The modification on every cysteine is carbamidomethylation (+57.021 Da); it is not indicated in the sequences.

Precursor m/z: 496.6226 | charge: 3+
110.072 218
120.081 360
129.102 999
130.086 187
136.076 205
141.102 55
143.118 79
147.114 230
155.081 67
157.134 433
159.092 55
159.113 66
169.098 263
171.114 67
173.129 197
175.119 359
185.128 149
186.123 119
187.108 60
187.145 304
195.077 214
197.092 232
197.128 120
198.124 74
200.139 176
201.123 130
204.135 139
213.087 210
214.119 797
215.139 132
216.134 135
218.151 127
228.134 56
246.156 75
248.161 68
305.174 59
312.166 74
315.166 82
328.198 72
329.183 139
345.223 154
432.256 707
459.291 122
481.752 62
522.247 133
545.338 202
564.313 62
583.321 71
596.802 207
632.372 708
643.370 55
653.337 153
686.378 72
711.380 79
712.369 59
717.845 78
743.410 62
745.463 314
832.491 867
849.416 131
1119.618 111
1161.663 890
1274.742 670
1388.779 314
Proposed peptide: VNLGGSKSISISVAR
Confidence: very high
Modified residues: none; Formula: C63H114N20O21; Matched intensity: 58%; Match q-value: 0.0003; Protein: Keratin, type II cytoskeletal 1 (KRT1, P04264); Observed mass: 1486.846 Da; Cleavage: one end was not made by the enzyme; Residues the ladder does not order: G4-K7
Peak labels: 143.118 is internal LG-CO | 159.113 is internal SV-CO | 169.098 is internal SV-H2O | 171.114 is internal LG | 173.129 is internal SI-CO | 175.119 is y1 | 186.123 is a2 | 187.108 is internal SV | 197.092 is b2-NH3 | 198.124 is internal SK-H2O | 200.139 is internal NL-CO | 201.123 is internal SI | 214.119 is b2 | 216.134 is internal SK | 228.134 is internal NL | 246.156 is y2 | 315.166 is internal LGGS | 328.198 is y3-NH3 | 345.223 is y3 | 432.256 is y4 | 545.338 is y5 | 632.372 is y6 | 686.378 is y14-NH3^2 | 743.410 is b8 | 745.463 is y7 | 832.491 is y8 | 1161.663 is y12 | 1274.742 is y13 | 1388.779 is y14

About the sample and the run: The sample comes from Verticillium dahliae JR2. The sample: strain: JR2; material: mycelium; medium: simulated xylem medium; time: 2 days; extract: GFP pull-down eluate. Proteins were subjected to digestion with trypsin. The data come from Q Exactive HF. Fragments with a clear isotope pattern were recalculated as singly charged ions.